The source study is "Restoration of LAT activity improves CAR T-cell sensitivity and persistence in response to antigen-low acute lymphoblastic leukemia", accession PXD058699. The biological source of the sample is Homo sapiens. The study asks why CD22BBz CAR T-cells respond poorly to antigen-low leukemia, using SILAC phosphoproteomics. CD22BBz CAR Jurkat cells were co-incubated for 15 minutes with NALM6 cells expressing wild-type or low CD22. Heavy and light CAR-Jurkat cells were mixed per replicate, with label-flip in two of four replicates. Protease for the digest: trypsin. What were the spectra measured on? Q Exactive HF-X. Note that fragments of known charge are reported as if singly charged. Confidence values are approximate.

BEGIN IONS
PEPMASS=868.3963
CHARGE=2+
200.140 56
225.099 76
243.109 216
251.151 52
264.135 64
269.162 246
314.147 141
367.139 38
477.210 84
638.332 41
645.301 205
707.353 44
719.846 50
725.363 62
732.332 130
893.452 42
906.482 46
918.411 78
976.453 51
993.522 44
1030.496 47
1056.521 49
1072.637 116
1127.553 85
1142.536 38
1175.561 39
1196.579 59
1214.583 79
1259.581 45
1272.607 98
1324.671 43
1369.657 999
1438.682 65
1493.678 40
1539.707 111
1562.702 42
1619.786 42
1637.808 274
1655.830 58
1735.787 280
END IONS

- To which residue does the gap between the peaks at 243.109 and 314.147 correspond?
  They sit 71.038 apart, and that matches alanine (A) (residue mass 71.037).

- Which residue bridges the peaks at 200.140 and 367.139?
  The difference is 166.999, which corresponds to serine (S) with phosphorylation, residue mass 166.998.

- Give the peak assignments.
  y2 +SH at 243.109 | y3 +A at 314.147 | y4 +Y at 477.210 | y6 +PA at 645.301 | y7 +S at 732.332 | y8 +W at 918.411 | y11 +SGL at 1175.561 | y12 +P at 1272.607 | y13 +P at 1369.657 | b2 +KA at 200.140 | b3 +S(+79.97) at 367.139 | b12 at 1259.581 | b14 +YA at 1493.678 | y2-H2O at 225.099 | y14-H3PO4 at 1438.682 | y14-H3PO4++ at 719.846 | b3-H3PO4 at 269.162 | b9-H3PO4 at 906.482 | b10-H3PO4 at 993.522 | b13-H3PO4 at 1324.671 | b15-H2O at 1562.702 | precursor at 1735.787 | internal-PPSGLW at 638.332

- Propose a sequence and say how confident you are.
  KAS(+79.97)PPSGLWSPAYASH
Estimated confidence: very strong, 99%

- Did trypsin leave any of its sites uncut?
  missed=1; after K1.